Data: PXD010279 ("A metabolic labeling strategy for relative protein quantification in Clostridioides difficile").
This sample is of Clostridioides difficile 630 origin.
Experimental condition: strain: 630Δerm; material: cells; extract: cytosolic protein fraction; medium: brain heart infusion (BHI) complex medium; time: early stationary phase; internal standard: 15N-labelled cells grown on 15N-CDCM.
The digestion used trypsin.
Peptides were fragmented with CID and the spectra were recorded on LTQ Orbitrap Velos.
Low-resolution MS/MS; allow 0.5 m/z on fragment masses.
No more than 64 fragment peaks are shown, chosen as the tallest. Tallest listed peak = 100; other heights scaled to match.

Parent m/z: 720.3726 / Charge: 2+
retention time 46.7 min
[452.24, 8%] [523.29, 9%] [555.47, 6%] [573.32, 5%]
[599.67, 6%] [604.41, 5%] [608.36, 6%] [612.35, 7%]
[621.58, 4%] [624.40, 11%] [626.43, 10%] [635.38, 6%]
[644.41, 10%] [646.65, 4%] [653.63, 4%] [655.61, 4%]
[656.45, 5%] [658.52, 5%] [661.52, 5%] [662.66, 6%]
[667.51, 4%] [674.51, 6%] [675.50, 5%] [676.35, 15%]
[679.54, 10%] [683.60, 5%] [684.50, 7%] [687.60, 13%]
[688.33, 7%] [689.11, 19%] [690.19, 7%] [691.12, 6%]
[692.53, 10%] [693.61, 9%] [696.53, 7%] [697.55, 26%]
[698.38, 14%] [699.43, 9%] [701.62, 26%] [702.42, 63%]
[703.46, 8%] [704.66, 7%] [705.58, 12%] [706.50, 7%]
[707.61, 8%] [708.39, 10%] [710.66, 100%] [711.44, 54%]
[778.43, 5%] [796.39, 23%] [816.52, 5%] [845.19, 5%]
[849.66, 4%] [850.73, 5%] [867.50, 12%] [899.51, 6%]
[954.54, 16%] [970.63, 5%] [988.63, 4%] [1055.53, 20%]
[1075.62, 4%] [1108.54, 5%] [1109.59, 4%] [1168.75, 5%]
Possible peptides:
1. GITITSAATTASW(+31.99)K | very likely
Modified residues: dioxidation on W13; Calculated monoisotopic mass: 1438.7304 Da; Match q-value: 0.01; Source protein: Elongation factor G (fusA, Q18CF4); Protein's organism: Clostridioides difficile; Order not fixed by the main ion series: G1-I2, A8-T9, W13-K14
Annotation:
[452.24, 8%][y3] [523.29, 9%][y4] [555.47, 6%][b6-H2O] [573.32, 5%][b6]
[599.67, 6%][?] [604.41, 5%][?] [608.36, 6%][?] [612.35, 7%][?]
[621.58, 4%][?] [624.40, 11%][y5] [626.43, 10%][b7-H2O] [635.38, 6%][y12++]
[644.41, 10%][b7] [646.65, 4%][?] [653.63, 4%][?] [655.61, 4%][?]
[656.45, 5%][?] [658.52, 5%][?] [661.52, 5%][?] [662.66, 6%][?]
[667.51, 4%][?] [674.51, 6%][?] [675.50, 5%][?] [676.35, 15%][?]
[679.54, 10%][?] [683.60, 5%][?] [684.50, 7%][?] [687.60, 13%][?]
[688.33, 7%][?] [689.11, 19%][?] [690.19, 7%][?] [691.12, 6%][?]
[692.53, 10%][?] [693.61, 9%][?] [696.53, 7%][?] [697.55, 26%][?]
[698.38, 14%][?] [699.43, 9%][?] [701.62, 26%][?] [702.42, 63%][?]
[703.46, 8%][?] [704.66, 7%][?] [705.58, 12%][?] [706.50, 7%][?]
[707.61, 8%][?] [708.39, 10%][y6-NH3] [710.66, 100%][?] [711.44, 54%][?]
[778.43, 5%][y7-H2O] [796.39, 23%][y7] [816.52, 5%][b9] [845.19, 5%][?]
[849.66, 4%][?] [850.73, 5%][?] [867.50, 12%][y8] [899.51, 6%][b10-H2O]
[954.54, 16%][y9] [970.63, 5%][b11-H2O] [988.63, 4%][b11] [1055.53, 20%][y10]
[1075.62, 4%][b12] [1108.54, 5%][?] [1109.59, 4%][?] [1168.75, 5%][y11]